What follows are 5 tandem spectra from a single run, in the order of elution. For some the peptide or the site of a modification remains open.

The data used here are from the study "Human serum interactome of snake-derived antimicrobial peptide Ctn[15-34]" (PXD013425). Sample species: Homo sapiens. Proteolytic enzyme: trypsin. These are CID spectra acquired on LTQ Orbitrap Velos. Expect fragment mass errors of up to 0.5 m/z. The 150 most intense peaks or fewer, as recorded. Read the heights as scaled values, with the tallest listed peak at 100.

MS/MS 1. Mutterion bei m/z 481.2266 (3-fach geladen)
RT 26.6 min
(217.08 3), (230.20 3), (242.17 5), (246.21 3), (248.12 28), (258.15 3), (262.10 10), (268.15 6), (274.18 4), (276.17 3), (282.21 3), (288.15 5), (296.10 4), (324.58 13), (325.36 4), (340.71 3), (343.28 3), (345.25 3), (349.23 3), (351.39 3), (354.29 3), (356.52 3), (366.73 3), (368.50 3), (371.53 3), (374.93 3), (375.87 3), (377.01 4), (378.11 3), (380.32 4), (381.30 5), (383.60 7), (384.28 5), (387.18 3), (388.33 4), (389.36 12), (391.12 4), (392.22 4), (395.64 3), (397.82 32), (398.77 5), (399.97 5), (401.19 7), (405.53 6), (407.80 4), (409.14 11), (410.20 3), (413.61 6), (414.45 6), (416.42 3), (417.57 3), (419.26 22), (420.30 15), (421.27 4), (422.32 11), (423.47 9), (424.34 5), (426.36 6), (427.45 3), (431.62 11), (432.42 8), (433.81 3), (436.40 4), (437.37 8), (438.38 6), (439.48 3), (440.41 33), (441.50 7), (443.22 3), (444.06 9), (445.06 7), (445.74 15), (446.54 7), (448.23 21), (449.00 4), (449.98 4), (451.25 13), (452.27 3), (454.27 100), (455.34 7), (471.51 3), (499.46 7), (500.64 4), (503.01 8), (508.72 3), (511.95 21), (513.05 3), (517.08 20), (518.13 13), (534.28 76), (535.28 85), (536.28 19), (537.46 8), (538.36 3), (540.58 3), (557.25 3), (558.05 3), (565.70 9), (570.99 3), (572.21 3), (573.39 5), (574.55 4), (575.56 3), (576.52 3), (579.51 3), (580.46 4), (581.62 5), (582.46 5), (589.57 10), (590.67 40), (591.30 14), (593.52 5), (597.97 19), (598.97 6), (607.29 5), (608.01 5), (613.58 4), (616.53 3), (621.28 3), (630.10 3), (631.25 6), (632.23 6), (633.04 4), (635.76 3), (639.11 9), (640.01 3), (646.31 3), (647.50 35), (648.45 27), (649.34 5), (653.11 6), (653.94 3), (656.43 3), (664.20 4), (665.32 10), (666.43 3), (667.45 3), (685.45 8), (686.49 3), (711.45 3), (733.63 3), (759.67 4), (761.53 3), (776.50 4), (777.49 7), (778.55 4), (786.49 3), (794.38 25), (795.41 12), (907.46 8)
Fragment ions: 454.27 (b7++); 535.28 (y5); 590.67 (y10++); 647.50 (y11++ or b5-H2O); 397.82 (b6++); 248.12 (y2); 794.38 (b6); 511.95 (b8++); 597.97 (b10++); 536.28 (y5 M+1); 795.41 (b6 M+1); 409.14 (b3); 262.10 (b2); 665.32 (b5); 503.01 (b8-H2O++); 907.46 (b7); 666.43 (b5 M+1); 410.20 (b3 M+1)
ID: M[Oxidation]NFKQELN[Deamidated]GN[Deamidated]TK
Probability correct: 99%
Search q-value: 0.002; Protein match: Apolipoprotein B-100 (APOB, P04114); Residues: 3438-3449; Taxon: Homo sapiens; Precursor neutral mass: 1440.658 Da

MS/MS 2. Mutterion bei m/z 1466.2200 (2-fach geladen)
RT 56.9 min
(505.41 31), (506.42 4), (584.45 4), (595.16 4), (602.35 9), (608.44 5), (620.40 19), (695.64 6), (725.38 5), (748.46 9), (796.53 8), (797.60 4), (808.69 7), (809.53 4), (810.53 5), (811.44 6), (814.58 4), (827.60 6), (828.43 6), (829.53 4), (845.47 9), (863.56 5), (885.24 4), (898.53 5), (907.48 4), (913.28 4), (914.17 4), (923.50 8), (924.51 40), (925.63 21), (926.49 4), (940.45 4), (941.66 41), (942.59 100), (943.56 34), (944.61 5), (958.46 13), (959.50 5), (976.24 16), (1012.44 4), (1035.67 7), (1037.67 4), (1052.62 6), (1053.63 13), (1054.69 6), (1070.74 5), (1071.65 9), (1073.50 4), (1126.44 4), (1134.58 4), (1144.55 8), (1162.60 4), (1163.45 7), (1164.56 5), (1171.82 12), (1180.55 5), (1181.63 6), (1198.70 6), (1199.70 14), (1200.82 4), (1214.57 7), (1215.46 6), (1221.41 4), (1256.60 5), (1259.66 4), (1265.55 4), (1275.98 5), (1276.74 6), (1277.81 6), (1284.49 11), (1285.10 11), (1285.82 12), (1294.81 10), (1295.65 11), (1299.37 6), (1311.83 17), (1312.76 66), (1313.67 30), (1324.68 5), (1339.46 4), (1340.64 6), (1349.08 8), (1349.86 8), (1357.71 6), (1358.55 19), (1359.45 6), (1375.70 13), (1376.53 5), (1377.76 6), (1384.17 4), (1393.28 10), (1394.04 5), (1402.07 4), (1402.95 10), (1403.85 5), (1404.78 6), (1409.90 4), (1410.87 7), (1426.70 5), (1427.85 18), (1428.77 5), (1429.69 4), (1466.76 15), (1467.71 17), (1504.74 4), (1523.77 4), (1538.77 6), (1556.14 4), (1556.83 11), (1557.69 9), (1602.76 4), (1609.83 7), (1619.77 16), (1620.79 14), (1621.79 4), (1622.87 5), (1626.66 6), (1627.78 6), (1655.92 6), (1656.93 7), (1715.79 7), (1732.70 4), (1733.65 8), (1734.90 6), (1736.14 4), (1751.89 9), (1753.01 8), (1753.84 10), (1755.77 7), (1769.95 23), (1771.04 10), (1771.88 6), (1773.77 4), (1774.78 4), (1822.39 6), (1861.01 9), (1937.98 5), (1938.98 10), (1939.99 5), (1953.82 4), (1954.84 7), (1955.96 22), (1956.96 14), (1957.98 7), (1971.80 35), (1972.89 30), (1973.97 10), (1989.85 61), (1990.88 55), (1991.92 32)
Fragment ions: 942.59 (y9); 1312.76 (y12); 1989.85 (b16); 1990.88 (b16 M+1); 924.51 (y9-H2O); 943.56 (y9 M+1); 505.41 (y5); 1313.67 (y12 M+1); 1769.95 (y16); 1955.96 (y17); 925.63 (y9-H2O M+1); 620.40 (y6); 1358.55 (b11-NH3 or y23++); 1427.85 (y13); 1619.77 (b13); 1956.96 (y17 M+1); 1620.79 (b13 M+1); 1199.70 (y11); 1375.70 (b11); 1053.63 (y10-H2O); 958.46 (b8-H2O); 1171.82 (y20++); 1556.83 (y14); 1294.81 (y12-H2O); 1771.04 (y16 M+1); 1938.98 (y17-NH3); 1393.28 (b24++); 1751.89 (y16-H2O); 1071.65 (y10); 602.35 (y6-H2O); 748.46 (y7); 1861.01 (b15); 845.47 (y8); 1557.69 (y14 M+1); 1144.55 (b9-H2O); 1715.79 (b14-NH3); 1410.87 (y13-NH3); 1656.93 (y15 M+1); 1276.74 (b10); 1277.81 (b10 M+1); 1054.69 (y10-H2O M+1); 1655.92 (y15); 827.60 (y8-H2O); 1357.71 (b11-H2O); 1538.77 (y14-H2O); 1376.53 (b11 M+1); 1428.77 (y13 M+1); 1937.98 (y17-H2O); 1939.99 (y17-NH3 M+1); 1134.58 (a9); 1504.74 (b12); 1602.76 (b13-NH3); 506.42 (y5 M+1); 1259.66 (b10-NH3); 1200.82 (y11 M+1); 1162.60 (b9)
ID: SEFPESWLWNVEDLKEPPKN[Deamidated]GISTK
Probability correct: 95%
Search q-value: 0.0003; Protein match: Complement C3 (C3, P01024); Residues: 765-789; Taxon: Homo sapiens; Precursor neutral mass: 2930.425 Da

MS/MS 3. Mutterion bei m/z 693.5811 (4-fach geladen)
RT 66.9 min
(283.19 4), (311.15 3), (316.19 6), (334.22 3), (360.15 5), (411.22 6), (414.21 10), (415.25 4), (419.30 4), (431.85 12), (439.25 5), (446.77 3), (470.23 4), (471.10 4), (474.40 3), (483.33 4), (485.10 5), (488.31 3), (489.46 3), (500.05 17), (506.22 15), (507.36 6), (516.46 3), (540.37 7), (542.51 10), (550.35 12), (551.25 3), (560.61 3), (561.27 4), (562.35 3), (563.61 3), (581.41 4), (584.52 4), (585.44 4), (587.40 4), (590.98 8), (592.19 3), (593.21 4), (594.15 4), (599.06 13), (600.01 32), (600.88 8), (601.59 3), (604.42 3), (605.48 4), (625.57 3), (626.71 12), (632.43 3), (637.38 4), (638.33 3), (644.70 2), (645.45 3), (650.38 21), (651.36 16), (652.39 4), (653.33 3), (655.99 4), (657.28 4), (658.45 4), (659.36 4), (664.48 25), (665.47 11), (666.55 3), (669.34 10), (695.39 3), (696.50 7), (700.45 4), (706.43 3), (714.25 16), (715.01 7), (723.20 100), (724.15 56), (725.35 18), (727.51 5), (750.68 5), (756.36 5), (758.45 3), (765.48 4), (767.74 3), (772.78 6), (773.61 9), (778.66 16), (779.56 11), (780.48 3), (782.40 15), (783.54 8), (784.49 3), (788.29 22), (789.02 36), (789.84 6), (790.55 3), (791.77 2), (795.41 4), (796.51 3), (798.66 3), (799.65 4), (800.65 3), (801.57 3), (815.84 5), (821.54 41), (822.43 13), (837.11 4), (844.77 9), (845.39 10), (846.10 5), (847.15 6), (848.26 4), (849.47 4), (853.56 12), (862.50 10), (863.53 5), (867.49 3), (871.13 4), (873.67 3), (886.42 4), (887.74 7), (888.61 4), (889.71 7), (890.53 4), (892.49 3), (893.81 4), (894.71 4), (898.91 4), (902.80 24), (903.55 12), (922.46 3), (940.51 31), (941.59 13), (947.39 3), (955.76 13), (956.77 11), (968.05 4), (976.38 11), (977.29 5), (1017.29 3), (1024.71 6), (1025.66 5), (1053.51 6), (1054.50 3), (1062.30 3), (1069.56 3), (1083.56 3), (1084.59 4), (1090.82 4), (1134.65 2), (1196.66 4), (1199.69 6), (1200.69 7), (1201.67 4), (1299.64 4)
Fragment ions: no ion series assigned
ID: unidentified
Precursor neutral mass: 2770.295 Da

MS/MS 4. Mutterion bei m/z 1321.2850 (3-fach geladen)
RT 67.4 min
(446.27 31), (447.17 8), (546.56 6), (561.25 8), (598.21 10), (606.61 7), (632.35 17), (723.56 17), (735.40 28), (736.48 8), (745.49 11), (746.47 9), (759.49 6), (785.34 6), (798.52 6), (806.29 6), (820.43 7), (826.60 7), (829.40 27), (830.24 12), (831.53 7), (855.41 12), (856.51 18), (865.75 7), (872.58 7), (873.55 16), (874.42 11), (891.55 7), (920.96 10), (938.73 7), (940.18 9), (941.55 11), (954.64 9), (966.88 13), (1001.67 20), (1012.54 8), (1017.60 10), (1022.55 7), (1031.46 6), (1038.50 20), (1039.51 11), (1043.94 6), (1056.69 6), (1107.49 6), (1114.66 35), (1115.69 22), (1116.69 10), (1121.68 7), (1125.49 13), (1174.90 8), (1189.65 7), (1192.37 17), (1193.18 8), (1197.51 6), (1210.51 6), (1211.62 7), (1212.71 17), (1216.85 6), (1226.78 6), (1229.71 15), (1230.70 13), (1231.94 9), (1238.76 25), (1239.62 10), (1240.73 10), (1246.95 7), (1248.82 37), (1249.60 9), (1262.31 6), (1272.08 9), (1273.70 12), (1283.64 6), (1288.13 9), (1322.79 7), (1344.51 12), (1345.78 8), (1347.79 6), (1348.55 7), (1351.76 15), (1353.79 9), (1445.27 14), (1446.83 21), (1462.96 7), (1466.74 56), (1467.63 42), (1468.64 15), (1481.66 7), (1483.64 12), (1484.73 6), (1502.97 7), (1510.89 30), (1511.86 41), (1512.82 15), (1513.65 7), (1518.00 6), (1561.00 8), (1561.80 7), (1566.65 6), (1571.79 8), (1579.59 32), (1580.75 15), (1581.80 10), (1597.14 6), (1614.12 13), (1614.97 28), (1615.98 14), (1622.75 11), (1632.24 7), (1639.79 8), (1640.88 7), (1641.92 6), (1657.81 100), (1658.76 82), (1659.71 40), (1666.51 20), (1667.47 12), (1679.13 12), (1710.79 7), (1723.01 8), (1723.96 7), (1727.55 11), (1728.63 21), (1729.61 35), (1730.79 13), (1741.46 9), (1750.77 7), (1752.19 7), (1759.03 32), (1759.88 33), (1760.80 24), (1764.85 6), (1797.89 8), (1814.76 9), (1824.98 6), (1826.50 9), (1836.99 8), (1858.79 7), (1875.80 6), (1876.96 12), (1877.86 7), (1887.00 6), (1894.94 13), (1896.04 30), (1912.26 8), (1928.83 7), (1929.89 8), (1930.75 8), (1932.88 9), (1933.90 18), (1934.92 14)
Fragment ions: 1657.81 (y15); 1658.76 (y15 M+1); 1466.74 (b13); 1467.63 (b13 M+1); 1248.82 (y23++); 1114.66 (y10); 1579.59 (b14); 1759.03 (b32++); 446.27 (y4); 735.40 (b6); 829.40 (y15++); 1238.76 (b11); 1115.69 (y10 M+1); 1038.50 (b9); 1001.67 (y9); 723.56 (y13++); 1192.37 (y22++); 1212.71 (y11-NH3); 632.35 (y6); 873.55 (y8); 1229.71 (y11); 1580.75 (b14 M+1); 1351.76 (b12); 1125.49 (b10); 1230.70 (y11 M+1); 966.88 (y18++); 855.41 (y8-H2O); 745.49 (y7); 1039.51 (b9 M+1); 874.42 (y8 M+1); 1017.60 (y19++); 1239.62 (b11 M+1); 1932.88 (y18); 1639.79 (y15-H2O); 1836.99 (b34++); 1561.00 (y14); 447.17 (y4 M+1); 736.48 (b6 M+1); 1929.89 (b17 M+1); 561.25 (y5); 1797.89 (b16); 1211.62 (y11-H2O); 1928.83 (b17); 1710.79 (y16-H2O); 1462.96 (y27++); 1107.49 (b10-H2O); 1043.94 (b19++); 1875.80 (y17); 806.29 (b7)
ID: YRGDQDATMSILDISMMTGFAPDTDDLKQLAN[Deamidated]GVDR
Probability correct: 98%
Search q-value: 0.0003; Protein match: Complement C3 (C3, P01024); Residues: 1392-1427; Taxon: Homo sapiens; Precursor neutral mass: 3960.833 Da

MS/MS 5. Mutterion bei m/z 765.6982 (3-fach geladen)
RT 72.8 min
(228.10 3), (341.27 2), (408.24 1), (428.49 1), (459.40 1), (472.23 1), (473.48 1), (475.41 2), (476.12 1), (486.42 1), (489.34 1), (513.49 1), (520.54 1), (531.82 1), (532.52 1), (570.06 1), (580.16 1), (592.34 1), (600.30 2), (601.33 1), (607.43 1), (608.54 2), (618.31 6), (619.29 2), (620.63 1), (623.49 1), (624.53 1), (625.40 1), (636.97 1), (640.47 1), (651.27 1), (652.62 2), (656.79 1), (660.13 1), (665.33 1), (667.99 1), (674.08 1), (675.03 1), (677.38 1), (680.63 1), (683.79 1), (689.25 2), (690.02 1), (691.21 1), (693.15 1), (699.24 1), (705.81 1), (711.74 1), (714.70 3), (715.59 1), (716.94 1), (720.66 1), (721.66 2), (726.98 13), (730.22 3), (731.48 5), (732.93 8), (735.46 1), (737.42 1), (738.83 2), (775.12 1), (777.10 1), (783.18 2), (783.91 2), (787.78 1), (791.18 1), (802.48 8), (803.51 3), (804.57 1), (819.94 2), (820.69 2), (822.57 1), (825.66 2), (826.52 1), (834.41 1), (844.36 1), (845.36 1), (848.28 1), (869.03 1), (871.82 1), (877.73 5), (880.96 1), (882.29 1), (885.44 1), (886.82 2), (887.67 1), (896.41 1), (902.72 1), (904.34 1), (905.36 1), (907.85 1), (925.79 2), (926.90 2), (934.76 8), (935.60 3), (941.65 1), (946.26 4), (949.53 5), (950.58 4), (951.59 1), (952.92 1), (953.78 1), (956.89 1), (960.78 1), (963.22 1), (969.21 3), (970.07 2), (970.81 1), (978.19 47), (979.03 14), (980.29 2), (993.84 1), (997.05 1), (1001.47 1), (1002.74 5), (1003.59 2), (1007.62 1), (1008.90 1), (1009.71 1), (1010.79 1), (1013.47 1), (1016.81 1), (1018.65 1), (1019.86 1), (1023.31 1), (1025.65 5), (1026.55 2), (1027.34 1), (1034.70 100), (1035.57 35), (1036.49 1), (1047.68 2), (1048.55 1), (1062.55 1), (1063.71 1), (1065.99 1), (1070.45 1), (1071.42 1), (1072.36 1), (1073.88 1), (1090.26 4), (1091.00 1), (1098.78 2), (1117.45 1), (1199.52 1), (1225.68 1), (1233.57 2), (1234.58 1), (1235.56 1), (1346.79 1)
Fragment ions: 1034.70 (y17++); 978.19 (y16++); 802.48 (y7); 618.31 (y5); 949.53 (y8); 731.48 (y6); 1025.65 (y17-H2O++); 950.58 (y8 M+1); 228.10 (b2); 803.51 (y7 M+1); 1233.57 (b10); 475.41 (y8++); 1098.78 (y18++); 819.94 (y13++); 619.29 (y5 M+1); 1234.58 (b10 M+1)
ID: VQLSNDFDEYIM[Oxidation]AIEQTIK with a sodium ion in place of a proton (+21.982 Da) (unlocalised)
Probability correct: 90%
Protein match: Complement C3 (C3, P01024); Residues: 1552-1570; Taxon: Homo sapiens; Precursor neutral mass: 2294.073 Da